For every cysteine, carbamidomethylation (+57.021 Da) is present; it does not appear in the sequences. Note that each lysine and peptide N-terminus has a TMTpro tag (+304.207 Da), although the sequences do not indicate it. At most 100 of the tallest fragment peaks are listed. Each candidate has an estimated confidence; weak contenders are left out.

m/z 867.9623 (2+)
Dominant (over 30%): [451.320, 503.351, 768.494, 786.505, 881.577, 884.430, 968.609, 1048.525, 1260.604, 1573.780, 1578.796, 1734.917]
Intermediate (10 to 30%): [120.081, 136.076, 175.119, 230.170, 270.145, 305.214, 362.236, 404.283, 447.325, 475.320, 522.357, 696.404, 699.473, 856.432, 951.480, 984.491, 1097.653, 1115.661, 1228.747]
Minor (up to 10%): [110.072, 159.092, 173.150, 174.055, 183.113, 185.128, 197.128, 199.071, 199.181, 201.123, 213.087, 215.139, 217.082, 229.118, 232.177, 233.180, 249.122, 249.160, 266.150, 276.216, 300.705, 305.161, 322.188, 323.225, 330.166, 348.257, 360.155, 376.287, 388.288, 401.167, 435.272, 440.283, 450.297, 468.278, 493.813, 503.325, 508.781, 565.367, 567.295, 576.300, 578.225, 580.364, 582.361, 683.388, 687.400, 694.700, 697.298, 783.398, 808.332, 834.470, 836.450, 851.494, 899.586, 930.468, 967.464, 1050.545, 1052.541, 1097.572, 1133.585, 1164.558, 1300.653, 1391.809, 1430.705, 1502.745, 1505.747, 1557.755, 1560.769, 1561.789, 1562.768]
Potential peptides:
1) GIPDFW[Dioxidation]FTIFR 0.90
Calculated monoisotopic mass: 1733.9102 Da
Explained intensity: 30%
Bond coverage: 8 of 10
Protein: Nucleosome assembly protein 1-like 4 isoform X1 (NAP1L4, A0A9F2QX89)
Species: Python bivittatus
Order not fixed by the main ion series: P3-D4, F7-T8
Fragment ions: 175.12 (y(1)), 322.19 (y(2)), 435.27 (y(3)), 683.39 (y(5)), 1048.53 (y(7)), 1260.60 (y(9)), 362.24 (b(1)), 475.32 (b(2)), 687.40 (b(4)), 834.47 (b(5)), 1052.54 (b(6)), 1300.65 (b(8)), 305.16 (y(2)-NH3), 884.43 (y(6)-NH3), 447.33 (a(2)), 1734.92 (p), 360.16 (internal PDF), 578.23 (internal PDFW[Dioxidation]), 120.08 (imm. F), 159.09 (imm. W), 305.21 (whole tag)

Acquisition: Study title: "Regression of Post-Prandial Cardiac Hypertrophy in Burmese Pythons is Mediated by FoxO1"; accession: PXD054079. The sample material stems from Python bivittatus. Recorded for this sample: material: heart ventricle tissue; mixed: pooled feeding timepoints (TMT multiplex). The sample was digested using trypsin. Acquired on Q Exactive HF-X. Processing: isotope clusters collapsed and converted to charge 1; other peaks left as measured.